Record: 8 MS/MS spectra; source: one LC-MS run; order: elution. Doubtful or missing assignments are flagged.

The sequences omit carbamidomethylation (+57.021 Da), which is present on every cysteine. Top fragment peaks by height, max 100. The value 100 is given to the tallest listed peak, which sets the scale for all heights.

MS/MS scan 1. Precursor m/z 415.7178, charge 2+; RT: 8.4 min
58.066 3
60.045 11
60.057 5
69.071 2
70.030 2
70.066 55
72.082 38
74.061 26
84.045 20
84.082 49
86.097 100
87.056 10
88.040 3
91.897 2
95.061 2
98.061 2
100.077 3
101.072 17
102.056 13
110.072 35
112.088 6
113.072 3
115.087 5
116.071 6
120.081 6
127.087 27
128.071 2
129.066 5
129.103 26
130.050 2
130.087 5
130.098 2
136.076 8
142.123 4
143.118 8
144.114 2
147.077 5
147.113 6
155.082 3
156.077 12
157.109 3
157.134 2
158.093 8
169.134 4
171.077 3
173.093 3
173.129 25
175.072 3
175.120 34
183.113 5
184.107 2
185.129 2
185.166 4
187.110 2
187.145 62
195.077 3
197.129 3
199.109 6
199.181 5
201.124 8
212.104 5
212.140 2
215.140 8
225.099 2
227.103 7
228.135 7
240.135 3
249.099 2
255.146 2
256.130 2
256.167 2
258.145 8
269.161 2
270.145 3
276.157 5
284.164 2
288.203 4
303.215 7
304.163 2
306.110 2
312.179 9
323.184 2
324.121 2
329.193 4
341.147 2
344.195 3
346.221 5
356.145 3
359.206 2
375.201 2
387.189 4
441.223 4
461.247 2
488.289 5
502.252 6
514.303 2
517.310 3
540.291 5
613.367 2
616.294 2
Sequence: TLNPEEK
How sure: tentative
Measured neutral mass: 829.421 Da
Annotation: y1 147.113, y2 276.157, y4 502.252, y5 616.294, b2 215.140, y1-H2O 129.103, y1-NH3 130.087, y2-H2O 258.145, y3-H2O 387.189, b2-H2O 197.129, a1 74.061, a2 187.145, int(NPE) 341.147, int(PEE) 356.145, immonium P 70.066, immonium E-H2O 84.045, immonium K-NH3 84.082, immonium L/I 86.097, immonium N 87.056, immonium E 102.056

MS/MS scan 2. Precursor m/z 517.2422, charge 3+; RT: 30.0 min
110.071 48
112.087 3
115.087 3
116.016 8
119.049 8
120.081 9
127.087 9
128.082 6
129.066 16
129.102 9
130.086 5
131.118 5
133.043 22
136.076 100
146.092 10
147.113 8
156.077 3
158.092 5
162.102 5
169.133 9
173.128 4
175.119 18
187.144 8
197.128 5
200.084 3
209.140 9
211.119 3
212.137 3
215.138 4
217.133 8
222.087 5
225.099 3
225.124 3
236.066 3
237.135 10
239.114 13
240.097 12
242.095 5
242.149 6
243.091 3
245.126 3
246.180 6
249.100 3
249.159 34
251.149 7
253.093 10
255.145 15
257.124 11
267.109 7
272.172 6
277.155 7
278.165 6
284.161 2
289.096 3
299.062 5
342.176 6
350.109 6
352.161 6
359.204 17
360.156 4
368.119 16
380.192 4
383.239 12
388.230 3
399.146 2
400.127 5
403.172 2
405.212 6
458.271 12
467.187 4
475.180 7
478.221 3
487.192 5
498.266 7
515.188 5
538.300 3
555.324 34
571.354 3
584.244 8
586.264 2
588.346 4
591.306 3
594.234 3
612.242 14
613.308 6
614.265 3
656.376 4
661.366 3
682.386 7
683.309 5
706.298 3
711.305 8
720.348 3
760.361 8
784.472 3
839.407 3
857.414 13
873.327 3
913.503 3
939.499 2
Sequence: YLQQCPFDDHVK
How sure: fairly confident
Modifications: only the fixed ones; Calculated mass: 1548.7031 Da; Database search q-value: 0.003; Taxon: Vicugna pacos; Measured neutral mass: 1548.705 Da; Specificity: one end was not made by the enzyme
Annotation: y1 147.113, y2 246.180, y3 383.239, y4 498.266, y6 760.361, y7 857.414, b2 277.155, b3 405.212, y1-H2O 129.102, y1-NH3 130.086, y7-H2O 839.407, a2 249.159, int(DHV) 352.161, int(PFD) 360.156, int(DDH) 368.119, int(DDHV) 467.187, int(PFDD) 475.180, int(FDDH) 515.188, int(PFDDH) 612.242, int(PFDDHV) 711.305, immonium H 110.071, immonium F 120.081, immonium C(cam) 133.043, immonium Y 136.076

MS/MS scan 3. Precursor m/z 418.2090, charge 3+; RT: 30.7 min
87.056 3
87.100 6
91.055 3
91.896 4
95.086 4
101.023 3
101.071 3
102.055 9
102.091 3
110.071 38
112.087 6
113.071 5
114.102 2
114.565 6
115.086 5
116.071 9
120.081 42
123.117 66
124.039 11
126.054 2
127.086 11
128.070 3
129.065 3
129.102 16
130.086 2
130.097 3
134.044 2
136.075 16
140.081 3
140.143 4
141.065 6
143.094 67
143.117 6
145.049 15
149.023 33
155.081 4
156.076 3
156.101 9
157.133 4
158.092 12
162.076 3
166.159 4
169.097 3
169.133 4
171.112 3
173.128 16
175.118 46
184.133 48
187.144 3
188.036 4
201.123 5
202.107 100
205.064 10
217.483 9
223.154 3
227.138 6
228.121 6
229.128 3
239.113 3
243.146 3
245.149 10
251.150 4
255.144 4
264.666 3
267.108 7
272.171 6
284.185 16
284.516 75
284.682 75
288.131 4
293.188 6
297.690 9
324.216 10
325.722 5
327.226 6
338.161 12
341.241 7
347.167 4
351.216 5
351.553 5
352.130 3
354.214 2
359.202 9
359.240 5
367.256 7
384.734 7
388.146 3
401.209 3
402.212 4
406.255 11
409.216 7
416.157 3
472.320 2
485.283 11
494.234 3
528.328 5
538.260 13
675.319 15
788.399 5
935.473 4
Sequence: LGM[Oxidation]FLHEYAR
How sure: fairly confident
Modifications: oxidation on M3; Calculated mass: 1251.6070 Da; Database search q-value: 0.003; Taxon: Vicugna pacos; Measured neutral mass: 1251.605 Da; Specificity: one end was not made by the enzyme
Annotation: y1 175.118, y3 409.216, y4 538.260, y5 675.319, y5^2 338.161, y6 788.399, y7 935.473, b2 171.112, y1-NH3 158.092, y2-NH3 229.128, a2 143.117, immonium E 102.055, immonium H 110.071, immonium R-NH3 112.087, immonium F 120.081, immonium Y 136.075

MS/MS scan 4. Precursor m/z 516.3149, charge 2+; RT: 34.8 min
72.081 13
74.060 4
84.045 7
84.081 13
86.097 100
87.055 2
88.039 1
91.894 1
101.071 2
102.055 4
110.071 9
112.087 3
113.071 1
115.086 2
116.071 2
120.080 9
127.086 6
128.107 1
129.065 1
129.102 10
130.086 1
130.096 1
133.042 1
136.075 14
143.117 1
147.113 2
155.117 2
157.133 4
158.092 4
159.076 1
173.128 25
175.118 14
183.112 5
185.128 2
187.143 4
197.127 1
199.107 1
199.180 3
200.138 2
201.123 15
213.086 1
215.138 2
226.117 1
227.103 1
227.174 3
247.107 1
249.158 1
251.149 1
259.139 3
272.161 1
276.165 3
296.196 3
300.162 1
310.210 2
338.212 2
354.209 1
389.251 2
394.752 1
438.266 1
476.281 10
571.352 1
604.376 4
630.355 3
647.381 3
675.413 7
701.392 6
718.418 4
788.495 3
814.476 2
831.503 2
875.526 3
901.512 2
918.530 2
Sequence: no reliable match
Measured neutral mass: 1030.615 Da

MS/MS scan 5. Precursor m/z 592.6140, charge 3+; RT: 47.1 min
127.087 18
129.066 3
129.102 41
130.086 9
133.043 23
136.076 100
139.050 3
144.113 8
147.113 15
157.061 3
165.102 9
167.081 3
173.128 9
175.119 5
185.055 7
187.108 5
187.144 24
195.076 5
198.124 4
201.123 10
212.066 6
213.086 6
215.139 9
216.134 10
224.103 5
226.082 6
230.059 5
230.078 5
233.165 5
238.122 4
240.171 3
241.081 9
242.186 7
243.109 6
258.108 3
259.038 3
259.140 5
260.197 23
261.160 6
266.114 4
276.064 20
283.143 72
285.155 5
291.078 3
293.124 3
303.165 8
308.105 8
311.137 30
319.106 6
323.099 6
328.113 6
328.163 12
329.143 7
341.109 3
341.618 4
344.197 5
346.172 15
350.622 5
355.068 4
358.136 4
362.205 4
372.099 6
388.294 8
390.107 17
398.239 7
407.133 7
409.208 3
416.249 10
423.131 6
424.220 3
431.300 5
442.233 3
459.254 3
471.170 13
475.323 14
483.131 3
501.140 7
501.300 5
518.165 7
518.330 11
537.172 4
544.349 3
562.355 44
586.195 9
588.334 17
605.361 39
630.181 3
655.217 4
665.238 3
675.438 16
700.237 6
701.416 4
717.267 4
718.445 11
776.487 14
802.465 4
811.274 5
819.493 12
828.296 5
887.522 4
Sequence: YFCDNQETISSK[Carbamyl]LK
How sure: fairly confident
Modifications: carbamylation on K12; Calculated mass: 1774.8196 Da; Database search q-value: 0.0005; Taxon: Vicugna pacos; Measured neutral mass: 1774.820 Da
Annotation: y1 147.113, y2 260.197, y3 431.300, y4 518.330, y5 605.361, y6 718.445, y7 819.493, b2 311.137, b3 471.170, b4 586.195, b5 700.237, b6 828.296, y1-H2O 129.102, y1-NH3 130.086, y2-H2O 242.186, y4-NH3 501.300, y5-NH3 588.334, y6-NH3 701.416, y7-NH3 802.465, b6-NH3 811.274, a2 283.143, int(SSK[Carbamyl]-H2O) 328.163, int(SSK[Carbamyl]) 346.172, int(DNQ) 358.136, int(CDN) 390.107, int(FCD) 423.131, int(ISSK[Carbamyl]) 459.254, int(CDNQ) 518.165, int(FCDN) 537.172, immonium C(cam) 133.043, immonium Y 136.076

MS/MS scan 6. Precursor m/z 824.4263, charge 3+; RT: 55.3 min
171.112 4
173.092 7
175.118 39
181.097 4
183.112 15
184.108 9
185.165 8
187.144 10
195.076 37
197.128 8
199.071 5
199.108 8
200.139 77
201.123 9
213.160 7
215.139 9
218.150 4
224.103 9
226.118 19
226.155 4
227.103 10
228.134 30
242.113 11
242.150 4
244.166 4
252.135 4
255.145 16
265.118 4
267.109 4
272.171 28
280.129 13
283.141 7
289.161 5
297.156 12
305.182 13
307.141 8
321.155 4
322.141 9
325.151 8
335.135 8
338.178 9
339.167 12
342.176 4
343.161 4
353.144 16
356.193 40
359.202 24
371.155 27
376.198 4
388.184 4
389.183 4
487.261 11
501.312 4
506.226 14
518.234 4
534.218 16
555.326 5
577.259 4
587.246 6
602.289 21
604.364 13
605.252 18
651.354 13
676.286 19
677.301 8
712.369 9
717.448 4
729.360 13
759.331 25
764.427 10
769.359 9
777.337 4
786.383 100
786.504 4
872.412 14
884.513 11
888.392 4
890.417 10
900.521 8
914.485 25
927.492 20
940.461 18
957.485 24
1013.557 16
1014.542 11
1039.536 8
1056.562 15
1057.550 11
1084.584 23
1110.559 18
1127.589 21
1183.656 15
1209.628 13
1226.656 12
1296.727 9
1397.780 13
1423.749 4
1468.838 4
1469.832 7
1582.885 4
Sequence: unknown
Measured neutral mass: 2470.257 Da

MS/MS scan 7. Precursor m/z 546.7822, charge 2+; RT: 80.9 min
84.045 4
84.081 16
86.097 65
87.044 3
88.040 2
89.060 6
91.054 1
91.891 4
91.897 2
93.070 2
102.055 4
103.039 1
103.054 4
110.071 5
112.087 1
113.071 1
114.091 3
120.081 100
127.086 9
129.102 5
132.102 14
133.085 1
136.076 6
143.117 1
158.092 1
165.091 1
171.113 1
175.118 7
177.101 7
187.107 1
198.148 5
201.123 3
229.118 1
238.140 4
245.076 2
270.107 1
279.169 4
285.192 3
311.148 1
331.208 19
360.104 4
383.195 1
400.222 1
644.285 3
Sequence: LK[Carbamyl]DEDLGFL
How sure: tentative
Runners-up: [Carbamyl]-LKDEDLGFL (doubtful)
Positional isomers that this scan does not fully resolve.
Measured neutral mass: 1091.550 Da
Annotation for the first candidate: y1 132.102, y2 279.169, b2 285.192, b3 400.222, b5 644.285, y1-H2O 114.091, b3-NH3 383.195, int(LG-CO) 143.117, int(LG) 171.113, int(DL-CO) 201.123, int(DL) 229.118, int(DE) 245.076, int(DED) 360.104, immonium E-H2O 84.045, immonium L/I 86.097, immonium D 88.040, immonium E 102.055, immonium F 120.081

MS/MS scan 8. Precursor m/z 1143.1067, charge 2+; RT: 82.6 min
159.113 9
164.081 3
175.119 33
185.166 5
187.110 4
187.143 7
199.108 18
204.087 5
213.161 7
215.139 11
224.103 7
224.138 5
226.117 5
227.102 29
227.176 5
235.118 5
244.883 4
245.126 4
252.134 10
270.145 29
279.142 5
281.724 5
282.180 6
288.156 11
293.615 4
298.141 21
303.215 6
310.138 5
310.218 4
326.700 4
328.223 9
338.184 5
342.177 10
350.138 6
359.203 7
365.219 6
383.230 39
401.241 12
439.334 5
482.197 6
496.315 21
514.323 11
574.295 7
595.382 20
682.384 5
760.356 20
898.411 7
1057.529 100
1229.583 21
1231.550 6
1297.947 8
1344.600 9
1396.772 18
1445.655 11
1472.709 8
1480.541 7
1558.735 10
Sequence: SVTLIVLLTDGDPTVGETNPSR picked at isotope +1
How sure: confident
Modifications: none; Calculated mass: 2283.1958 Da; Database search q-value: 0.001; Taxon: Vicugna pacos; Measured neutral mass: 2284.199 Da (M+1 peak)
Annotation: y1 175.119, y3 359.203, y5 574.295, y7 760.356, y10 1057.529, y12 1229.583, y13 1344.600, y14 1445.655, y15 1558.735, b2 187.110, b3 288.156, b4 401.241, b5 514.323, y2-NH3 245.126, y3-NH3 342.177, b3-H2O 270.145, b4-H2O 383.230, b5-H2O 496.315, b6-H2O 595.382, a2 159.113, int(IV-CO) 185.166, int(TL-CO) 187.143, int(PT) 199.108, int(IV) 213.161, int(TL) 215.139, int(LI) 227.176, int(TLI) 328.223

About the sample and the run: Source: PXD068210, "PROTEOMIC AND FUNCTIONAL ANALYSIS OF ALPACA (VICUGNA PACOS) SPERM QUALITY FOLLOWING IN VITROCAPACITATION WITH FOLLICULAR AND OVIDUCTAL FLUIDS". Sample organism: Vicugna pacos. The sample: material: follicular fluid; time: preovulatory (7-9 mm follicles). Enzyme used for proteolysis: trypsin. Tandem mass spectra were obtained on Q Exactive by means of HCD fragmentation.